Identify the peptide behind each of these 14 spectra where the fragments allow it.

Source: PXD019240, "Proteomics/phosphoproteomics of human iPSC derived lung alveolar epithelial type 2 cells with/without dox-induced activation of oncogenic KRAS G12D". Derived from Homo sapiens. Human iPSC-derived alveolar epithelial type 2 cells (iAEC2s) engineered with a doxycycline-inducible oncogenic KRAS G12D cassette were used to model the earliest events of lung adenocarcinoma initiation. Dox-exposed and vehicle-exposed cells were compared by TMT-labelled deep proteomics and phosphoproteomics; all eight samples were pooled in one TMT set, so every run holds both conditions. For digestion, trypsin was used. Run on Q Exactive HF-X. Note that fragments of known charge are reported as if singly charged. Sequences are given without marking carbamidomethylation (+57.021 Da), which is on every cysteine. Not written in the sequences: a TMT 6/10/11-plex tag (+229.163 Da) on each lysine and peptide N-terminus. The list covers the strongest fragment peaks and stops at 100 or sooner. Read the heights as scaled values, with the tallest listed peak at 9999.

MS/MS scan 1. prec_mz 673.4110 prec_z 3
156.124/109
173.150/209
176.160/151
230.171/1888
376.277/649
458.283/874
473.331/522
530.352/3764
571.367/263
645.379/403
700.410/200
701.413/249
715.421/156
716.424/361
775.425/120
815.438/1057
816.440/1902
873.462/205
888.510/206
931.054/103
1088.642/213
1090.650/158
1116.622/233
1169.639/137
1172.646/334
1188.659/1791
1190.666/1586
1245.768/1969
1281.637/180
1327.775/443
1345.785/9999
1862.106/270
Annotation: 230.17 intact tag; 376.28 y1; 716.42 b5
Proposed peptide: TSGLQQKNVEVK
Match confidence: tentative
Lower-ranked matches: EKSQCPKPK (doubtful)
Another sequence also explains some of the peaks.

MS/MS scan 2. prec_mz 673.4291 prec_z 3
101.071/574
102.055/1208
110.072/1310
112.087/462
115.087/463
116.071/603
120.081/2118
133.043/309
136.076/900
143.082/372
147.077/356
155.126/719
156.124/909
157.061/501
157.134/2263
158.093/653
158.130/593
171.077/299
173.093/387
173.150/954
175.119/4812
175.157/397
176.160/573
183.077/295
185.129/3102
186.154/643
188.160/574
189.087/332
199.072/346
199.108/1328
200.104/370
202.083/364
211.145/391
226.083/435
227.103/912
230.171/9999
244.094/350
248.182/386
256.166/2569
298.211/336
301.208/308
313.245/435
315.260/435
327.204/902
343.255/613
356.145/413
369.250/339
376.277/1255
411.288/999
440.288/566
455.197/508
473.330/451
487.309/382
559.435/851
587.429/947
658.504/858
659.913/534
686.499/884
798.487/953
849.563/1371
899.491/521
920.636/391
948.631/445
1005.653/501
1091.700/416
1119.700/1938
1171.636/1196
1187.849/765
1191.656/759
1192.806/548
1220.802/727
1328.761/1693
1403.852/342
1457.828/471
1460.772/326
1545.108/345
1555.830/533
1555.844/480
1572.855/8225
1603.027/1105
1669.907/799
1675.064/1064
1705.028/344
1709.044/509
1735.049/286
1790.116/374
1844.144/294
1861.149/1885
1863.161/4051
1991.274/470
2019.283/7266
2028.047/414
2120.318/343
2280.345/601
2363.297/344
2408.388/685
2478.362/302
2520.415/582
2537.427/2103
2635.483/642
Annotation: 102.06 Imm-E; 112.09 Imm-R-NH3; 120.08 Imm-F; 158.09 y1-NH3; 175.12 y1; 230.17 intact tag; 798.49 y8; 1192.81 a4; 1220.80 b4; 1603.03 b8
Proposed peptide: FKKEPALTAVAR
Match confidence: fairly confident

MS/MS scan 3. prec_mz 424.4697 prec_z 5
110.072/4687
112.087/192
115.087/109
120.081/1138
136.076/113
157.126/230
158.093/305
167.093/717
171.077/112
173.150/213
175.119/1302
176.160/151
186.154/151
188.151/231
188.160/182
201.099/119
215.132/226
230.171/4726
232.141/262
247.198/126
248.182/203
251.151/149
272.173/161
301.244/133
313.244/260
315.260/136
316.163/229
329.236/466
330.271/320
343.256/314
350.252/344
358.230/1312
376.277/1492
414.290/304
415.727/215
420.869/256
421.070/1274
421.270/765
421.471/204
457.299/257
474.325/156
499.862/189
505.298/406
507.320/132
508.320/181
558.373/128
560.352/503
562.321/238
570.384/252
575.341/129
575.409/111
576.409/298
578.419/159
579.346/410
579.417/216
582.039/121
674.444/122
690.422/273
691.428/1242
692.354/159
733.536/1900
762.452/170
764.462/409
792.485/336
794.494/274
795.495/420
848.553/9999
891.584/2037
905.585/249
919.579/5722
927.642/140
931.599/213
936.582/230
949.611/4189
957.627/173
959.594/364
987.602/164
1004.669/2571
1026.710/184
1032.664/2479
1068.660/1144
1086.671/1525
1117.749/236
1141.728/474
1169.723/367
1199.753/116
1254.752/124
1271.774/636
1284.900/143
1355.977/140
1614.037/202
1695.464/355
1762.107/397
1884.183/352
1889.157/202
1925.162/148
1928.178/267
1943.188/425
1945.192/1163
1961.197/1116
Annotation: 110.07 Imm-H; 120.08 Imm-F; 230.17 intact tag; 251.15 int(LH); 358.23 b1; 376.28 y1; 420.87 prec-H2O^5; 421.07 prec-NH3^5; 421.27 prec-NH3^5 isotope; 421.47 prec-NH3^5 2nd isotope; 505.30 b2; 508.32 b5-NH3++; 562.32 b3; 733.54 y2; 891.58 a4; 919.58 b4; 931.60 y4-H2O; 949.61 y4; 1004.67 a5; 1032.66 b5; 1068.66 y5-H2O; 1086.67 y5; 1141.73 a6; 1169.72 b6; 1199.75 y6; 1614.04 y8
Proposed peptide: QFGKLHTDKK
Match confidence: confident

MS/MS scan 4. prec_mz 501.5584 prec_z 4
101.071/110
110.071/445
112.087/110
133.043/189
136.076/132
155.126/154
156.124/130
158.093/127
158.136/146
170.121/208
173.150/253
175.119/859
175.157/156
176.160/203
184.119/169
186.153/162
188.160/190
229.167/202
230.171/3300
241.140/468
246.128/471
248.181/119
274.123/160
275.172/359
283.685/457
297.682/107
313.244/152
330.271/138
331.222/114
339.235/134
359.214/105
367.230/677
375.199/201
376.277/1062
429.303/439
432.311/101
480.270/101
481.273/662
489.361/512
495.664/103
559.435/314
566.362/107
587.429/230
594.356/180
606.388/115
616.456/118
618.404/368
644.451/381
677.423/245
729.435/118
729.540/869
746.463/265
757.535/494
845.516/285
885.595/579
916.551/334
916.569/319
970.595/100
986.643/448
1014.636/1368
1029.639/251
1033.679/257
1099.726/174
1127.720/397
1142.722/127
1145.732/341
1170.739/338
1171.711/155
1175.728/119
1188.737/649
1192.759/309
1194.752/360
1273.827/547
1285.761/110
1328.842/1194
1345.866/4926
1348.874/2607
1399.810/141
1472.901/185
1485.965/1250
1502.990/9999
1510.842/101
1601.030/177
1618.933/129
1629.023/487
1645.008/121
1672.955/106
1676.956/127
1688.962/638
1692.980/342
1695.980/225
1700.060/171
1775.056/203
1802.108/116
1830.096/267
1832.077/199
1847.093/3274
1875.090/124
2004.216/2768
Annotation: 112.09 Imm-R-NH3; 158.09 y1-NH3; 175.12 y1; 230.17 intact tag; 331.22 a1; 359.21 b1; 375.20 y3; 845.52 b3; 916.55 b4; 1029.64 b5; 1142.72 b6; 1601.03 a8; 1629.02 b8; 1645.01 y10; 1700.06 b9
Proposed peptide: EKEAILKEAER
Match confidence: fairly confident

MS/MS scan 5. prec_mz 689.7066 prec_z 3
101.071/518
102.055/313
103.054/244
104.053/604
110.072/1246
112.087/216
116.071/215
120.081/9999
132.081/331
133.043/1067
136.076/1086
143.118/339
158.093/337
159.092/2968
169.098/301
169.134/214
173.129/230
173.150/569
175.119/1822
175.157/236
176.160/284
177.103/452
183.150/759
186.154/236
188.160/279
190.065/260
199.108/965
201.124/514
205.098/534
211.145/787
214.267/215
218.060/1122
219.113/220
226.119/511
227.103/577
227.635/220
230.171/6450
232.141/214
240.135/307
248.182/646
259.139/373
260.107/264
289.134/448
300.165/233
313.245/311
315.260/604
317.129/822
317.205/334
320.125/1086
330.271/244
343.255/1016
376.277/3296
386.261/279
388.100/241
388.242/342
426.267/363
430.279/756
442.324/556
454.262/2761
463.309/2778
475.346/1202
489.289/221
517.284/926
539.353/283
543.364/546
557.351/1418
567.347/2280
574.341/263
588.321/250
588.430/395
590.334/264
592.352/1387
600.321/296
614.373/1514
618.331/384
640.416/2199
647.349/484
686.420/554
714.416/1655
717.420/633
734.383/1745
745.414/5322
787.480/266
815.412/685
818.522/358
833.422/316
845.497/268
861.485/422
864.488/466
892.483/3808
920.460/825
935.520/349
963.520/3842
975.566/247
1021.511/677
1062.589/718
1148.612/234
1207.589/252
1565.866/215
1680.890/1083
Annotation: 102.06 Imm-E; 104.05 Imm-M; 120.08 Imm-F; 133.04 Imm-C(cam); 230.17 intact tag; 315.26 a1; 317.13 int(VCG); 343.26 b1; 376.28 y1; 442.32 b2; 463.31 y2; 557.35 b3; 574.34 y3-H2O; 588.32 y9++; 592.35 y3; 614.37 b4; 717.42 a5; 745.41 b5; 845.50 y6; 864.49 a6; 892.48 b6; 935.52 a7; 963.52 b7; 1062.59 b8
Proposed peptide: IVDGMFAVCGVPESK
Match confidence: confident

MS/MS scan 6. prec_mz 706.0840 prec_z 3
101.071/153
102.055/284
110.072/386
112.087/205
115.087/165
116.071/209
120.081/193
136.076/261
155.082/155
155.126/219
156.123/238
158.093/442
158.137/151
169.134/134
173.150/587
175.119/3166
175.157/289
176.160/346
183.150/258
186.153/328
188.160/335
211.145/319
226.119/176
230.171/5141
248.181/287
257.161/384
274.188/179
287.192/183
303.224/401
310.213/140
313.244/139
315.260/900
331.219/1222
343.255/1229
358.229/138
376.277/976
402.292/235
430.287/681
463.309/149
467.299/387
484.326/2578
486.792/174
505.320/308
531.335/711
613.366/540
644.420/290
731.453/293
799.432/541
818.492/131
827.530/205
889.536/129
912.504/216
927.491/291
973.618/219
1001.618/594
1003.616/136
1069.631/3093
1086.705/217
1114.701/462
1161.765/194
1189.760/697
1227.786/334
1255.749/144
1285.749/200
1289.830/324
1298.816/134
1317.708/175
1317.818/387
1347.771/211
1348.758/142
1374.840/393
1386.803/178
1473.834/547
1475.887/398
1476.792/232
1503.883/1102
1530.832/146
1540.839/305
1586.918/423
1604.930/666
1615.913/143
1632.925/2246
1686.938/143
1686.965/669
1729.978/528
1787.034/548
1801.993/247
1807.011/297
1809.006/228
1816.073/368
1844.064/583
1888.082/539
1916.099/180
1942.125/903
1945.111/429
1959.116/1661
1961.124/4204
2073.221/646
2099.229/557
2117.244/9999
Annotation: 101.07 Imm-Q; 102.06 Imm-E; 112.09 Imm-R-NH3; 158.09 y1-NH3; 175.12 y1; 230.17 intact tag; 257.16 y2-NH3; 274.19 y2; 303.22 a1; 310.21 int(PLV); 331.22 b1; 402.29 a2; 430.29 b2; 467.30 y4-NH3; 484.33 y4; 531.34 b3; 613.37 y5; 644.42 b4; 731.45 b5; 799.43 y7; 927.49 y8; 1161.77 a7; 1189.76 b7; 1289.83 a8; 1317.82 b8; 1374.84 b9; 1475.89 a10; 1503.88 b10; 1604.93 a11; 1632.93 b11; 1686.97 y13; 1729.98 b12; 1942.13 b14
Proposed peptide: TVTLSTKQGEEPLVR
Match confidence: confident

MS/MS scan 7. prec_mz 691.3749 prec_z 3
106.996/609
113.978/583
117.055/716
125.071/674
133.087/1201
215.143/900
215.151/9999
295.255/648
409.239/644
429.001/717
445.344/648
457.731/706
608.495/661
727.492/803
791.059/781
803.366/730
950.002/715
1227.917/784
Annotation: 803.37 b5
Proposed peptide: MSPEEVSAHDALISK
Match confidence: tentative

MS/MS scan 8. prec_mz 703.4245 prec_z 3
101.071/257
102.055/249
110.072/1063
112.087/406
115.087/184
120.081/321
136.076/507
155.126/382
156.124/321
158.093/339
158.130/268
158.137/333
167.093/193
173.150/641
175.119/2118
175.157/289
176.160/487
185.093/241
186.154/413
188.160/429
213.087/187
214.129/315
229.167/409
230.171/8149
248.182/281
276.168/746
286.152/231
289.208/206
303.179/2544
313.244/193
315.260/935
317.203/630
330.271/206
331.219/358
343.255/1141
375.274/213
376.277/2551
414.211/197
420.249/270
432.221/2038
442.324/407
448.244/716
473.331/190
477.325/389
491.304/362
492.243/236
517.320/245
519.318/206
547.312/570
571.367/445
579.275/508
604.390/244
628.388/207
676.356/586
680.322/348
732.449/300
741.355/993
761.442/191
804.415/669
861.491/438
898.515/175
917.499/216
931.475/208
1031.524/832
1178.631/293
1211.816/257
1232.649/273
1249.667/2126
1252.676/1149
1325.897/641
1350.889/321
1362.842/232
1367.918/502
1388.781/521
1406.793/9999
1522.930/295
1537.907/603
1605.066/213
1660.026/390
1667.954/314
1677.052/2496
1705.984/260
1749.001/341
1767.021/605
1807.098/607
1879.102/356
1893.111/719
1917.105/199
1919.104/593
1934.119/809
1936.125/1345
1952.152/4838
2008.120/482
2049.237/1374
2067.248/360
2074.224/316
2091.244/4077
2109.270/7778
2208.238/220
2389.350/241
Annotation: 101.07 Imm-Q; 102.06 Imm-E; 112.09 Imm-R-NH3; 158.09 y1-NH3; 175.12 y1; 230.17 intact tag; 286.15 y2-NH3; 303.18 y2; 315.26 a1; 343.26 b1; 414.21 y3-H2O; 432.22 y3; 442.32 b2; 571.37 b3; 628.39 b4; 741.36 y6; 1211.82 b7; 1350.89 b8-NH3; 1367.92 b8; 1537.91 y11; 1660.03 b11-NH3; 1677.05 b11; 1749.00 y13-NH3
Proposed peptide: IVEGILKRPPDEQR
Match confidence: confident

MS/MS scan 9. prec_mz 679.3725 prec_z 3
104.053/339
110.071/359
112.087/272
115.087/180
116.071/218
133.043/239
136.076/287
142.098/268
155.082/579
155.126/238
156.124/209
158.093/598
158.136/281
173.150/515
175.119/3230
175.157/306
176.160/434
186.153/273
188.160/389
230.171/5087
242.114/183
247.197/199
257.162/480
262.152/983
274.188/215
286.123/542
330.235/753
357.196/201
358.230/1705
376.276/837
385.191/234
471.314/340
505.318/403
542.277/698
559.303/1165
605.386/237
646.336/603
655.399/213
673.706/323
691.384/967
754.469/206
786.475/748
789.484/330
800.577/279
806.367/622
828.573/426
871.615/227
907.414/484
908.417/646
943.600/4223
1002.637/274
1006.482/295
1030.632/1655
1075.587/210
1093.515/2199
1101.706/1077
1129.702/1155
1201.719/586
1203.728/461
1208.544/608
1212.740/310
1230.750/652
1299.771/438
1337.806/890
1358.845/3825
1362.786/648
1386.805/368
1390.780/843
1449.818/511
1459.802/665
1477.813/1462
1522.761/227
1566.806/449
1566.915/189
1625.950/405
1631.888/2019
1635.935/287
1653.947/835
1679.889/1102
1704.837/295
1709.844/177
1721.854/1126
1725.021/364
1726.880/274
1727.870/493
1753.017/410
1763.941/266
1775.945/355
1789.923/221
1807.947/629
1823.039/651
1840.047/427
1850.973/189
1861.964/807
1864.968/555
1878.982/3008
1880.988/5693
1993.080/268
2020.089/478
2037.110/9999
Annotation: 104.05 Imm-M; 112.09 Imm-R-NH3; 133.04 Imm-C(cam); 158.09 y1-NH3; 175.12 y1; 230.17 intact tag; 242.11 int(SPG); 257.16 y2-NH3; 274.19 y2; 286.12 int(PGM); 330.24 a1; 358.23 b1; 385.19 int(PGMV); 471.31 b2; 542.28 y5-NH3; 559.30 y5; 646.34 y6; 800.58 a3; 806.37 y7; 828.57 b3; 907.41 y8; 943.60 b4; 1002.64 a5; 1006.48 y9; 1030.63 b5; 1093.52 y10; 1101.71 a6; 1129.70 b6; 1208.54 y11; 1212.74 b7-H2O; 1230.75 b7; 1362.79 a8; 1390.78 b8; 1449.82 a9; 1459.80 b9-H2O; 1477.81 b9; 1631.89 b11
Proposed peptide: QLKDSVTCSPGMVR
Match confidence: confident

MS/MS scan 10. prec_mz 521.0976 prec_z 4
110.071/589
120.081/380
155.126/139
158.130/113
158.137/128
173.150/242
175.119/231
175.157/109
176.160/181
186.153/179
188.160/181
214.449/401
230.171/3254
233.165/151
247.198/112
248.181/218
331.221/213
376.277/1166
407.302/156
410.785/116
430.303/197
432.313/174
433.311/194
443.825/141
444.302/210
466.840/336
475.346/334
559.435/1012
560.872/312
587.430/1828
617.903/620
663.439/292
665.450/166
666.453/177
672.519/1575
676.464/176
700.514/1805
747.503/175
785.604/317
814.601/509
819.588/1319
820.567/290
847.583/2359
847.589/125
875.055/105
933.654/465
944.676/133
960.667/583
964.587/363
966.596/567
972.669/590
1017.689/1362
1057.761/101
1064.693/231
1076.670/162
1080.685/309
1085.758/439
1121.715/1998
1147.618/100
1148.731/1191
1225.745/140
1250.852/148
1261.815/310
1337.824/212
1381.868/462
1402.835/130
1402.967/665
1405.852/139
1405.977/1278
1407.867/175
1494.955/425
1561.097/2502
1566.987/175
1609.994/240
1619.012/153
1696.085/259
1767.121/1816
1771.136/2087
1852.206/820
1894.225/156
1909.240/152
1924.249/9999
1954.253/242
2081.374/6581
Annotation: 120.08 Imm-F; 230.17 intact tag; 376.28 y1; 410.79 y3++; 559.44 a1; 587.43 b1; 617.90 y7++; 672.52 a2; 700.51 b2; 819.59 a3; 820.57 y3; 847.58 b3; 933.65 y4; 960.67 b4; 1017.69 b5; 1064.69 y5; 1121.72 y6; 1148.73 b6; 1261.82 b7; 1381.87 y8; 1494.96 y9; 2081.37 prec
Proposed peptide: KLFIGMISKK
Match confidence: confident

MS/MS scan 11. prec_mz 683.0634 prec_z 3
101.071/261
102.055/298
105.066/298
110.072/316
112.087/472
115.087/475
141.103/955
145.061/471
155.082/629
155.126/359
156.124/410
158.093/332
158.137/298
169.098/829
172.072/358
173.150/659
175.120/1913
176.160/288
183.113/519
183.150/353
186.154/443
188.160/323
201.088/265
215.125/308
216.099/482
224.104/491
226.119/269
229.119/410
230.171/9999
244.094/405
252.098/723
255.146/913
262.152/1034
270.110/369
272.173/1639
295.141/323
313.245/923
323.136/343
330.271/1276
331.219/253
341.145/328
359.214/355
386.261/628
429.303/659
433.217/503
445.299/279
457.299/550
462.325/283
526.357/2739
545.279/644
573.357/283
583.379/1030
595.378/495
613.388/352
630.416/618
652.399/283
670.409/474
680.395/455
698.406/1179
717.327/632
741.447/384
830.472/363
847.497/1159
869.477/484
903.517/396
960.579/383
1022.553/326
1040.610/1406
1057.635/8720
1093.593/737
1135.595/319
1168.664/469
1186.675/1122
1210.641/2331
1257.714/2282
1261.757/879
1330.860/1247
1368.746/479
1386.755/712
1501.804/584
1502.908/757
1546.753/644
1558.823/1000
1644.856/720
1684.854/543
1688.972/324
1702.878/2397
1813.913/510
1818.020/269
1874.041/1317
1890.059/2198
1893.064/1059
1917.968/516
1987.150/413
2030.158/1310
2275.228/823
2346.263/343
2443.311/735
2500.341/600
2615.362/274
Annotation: 102.06 Imm-E; 112.09 Imm-R-NH3; 158.09 y1-NH3; 175.12 y1; 230.17 intact tag; 331.22 a1; 359.21 b1; 545.28 b3; 717.33 b5; 1330.86 y7; 1502.91 y9; 1688.97 y11
Proposed peptide: EADGDVVNEKKR
Match confidence: fairly confident

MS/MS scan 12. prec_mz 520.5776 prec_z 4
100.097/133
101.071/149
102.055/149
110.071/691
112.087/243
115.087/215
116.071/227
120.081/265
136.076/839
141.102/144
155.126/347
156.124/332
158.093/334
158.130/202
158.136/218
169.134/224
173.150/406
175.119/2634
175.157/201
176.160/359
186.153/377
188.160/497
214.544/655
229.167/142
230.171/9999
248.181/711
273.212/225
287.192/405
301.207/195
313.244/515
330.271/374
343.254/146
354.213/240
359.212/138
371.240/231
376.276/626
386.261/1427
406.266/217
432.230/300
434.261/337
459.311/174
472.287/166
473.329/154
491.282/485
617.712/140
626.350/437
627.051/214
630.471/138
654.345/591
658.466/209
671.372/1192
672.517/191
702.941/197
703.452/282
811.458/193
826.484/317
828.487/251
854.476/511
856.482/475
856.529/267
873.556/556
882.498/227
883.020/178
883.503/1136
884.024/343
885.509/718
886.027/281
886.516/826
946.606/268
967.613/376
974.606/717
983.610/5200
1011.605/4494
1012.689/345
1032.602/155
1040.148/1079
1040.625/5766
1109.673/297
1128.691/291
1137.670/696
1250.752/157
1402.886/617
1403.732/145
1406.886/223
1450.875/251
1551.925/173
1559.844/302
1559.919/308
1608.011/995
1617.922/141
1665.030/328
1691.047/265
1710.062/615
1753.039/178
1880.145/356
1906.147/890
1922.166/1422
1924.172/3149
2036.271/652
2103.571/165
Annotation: 112.09 Imm-R-NH3; 136.08 Imm-Y; 158.09 y1-NH3; 175.12 y1; 230.17 intact tag; 273.21 a1; 301.21 b1; 354.21 y3-NH3; 371.24 y3; 472.29 y4; 630.47 a2; 658.47 b2; 856.53 b4-NH3; 873.56 b4; 946.61 a5; 974.61 b5; 1040.15 prec++; 1109.67 a6; 1137.67 b6; 1250.75 b7; 1608.01 b8; 1691.05 b9-H2O
Proposed peptide: AKTNTYIKTPVR
Match confidence: fairly confident

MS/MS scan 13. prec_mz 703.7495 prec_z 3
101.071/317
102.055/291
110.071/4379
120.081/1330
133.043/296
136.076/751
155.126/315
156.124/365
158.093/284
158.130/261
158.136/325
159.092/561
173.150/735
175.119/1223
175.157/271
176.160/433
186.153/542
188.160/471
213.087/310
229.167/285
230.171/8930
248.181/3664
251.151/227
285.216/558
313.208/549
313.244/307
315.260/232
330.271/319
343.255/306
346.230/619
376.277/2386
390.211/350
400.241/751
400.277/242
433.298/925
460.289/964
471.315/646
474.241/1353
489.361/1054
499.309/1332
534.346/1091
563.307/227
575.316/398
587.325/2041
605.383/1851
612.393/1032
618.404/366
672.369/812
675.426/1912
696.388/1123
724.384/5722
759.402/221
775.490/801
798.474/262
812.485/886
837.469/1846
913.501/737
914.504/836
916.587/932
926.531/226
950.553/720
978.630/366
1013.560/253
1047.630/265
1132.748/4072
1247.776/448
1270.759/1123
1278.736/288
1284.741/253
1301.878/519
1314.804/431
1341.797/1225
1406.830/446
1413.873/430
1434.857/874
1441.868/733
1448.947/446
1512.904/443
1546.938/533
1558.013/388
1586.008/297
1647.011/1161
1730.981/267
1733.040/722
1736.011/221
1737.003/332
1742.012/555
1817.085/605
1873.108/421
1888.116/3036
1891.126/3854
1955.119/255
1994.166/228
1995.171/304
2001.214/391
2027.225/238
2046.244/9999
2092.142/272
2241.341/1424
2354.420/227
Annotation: 159.09 Imm-W; 230.17 intact tag; 376.28 y1; 400.24 b2-CH4SO; 433.30 y2; 499.31 b3-CH4SO; 534.35 y3; 563.31 b3; 605.38 y4; 612.39 b4-CH4SO; 775.49 y6; 798.47 b5-CH4SO; 913.50 b6-CH4SO; 914.50 b6-CH4SO isotope; 1132.75 y7; 1247.78 y8; 1270.76 b7-CH4SO; 1341.80 b8-CH4SO; 1546.94 y10; 1733.04 y12
Proposed peptide: M[+15.9949]SVIWDKAVATGK
Match confidence: fairly confident

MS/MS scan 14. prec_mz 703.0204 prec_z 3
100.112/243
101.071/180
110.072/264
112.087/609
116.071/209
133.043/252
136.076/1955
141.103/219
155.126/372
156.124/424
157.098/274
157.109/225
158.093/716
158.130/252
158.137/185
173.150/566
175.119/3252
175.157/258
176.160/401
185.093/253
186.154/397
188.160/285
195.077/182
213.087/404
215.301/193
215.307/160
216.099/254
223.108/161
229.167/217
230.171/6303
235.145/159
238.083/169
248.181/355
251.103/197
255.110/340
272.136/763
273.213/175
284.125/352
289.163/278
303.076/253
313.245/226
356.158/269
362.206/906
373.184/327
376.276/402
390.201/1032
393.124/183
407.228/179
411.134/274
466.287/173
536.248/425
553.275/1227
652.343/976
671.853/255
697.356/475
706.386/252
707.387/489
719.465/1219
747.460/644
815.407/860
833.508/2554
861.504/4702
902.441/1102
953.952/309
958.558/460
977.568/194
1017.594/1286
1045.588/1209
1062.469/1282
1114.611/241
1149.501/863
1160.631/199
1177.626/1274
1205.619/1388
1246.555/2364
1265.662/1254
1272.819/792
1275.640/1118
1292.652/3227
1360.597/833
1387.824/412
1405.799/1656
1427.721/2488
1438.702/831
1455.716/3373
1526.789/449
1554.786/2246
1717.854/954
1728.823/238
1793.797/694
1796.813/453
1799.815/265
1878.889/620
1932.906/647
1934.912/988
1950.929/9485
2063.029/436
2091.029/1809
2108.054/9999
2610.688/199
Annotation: 112.09 Imm-R-NH3; 133.04 Imm-C(cam); 136.08 Imm-Y; 157.10 int(PS-CO); 157.11 y1-H2O; 158.09 y1-NH3; 175.12 y1; 185.09 int(PS); 216.10 int(TN); 223.11 int(SY-CO); 230.17 intact tag; 251.10 int(SY); 272.14 y2-NH3; 289.16 y2; 362.21 a1; 373.18 y3-NH3; 390.20 b1; 393.12 int(CSY-H2O); 411.13 int(CSY); 536.25 y4-NH3; 553.28 y4; 652.34 y5; 719.47 a2; 747.46 b2; 815.41 y6; 833.51 a3; 861.50 b3; 902.44 y7; 958.56 b4; 1017.59 a5; 1045.59 b5; 1062.47 y8; 1149.50 y9; 1177.63 a6; 1205.62 b6; 1246.56 y10; 1292.65 b7; 1360.60 y11; 1427.72 a8; 1438.70 b8-NH3; 1455.72 b8; 1526.79 a9; 1554.79 b9; 1717.85 b10
Proposed peptide: CKNPSCSYVYTNR
Match confidence: confident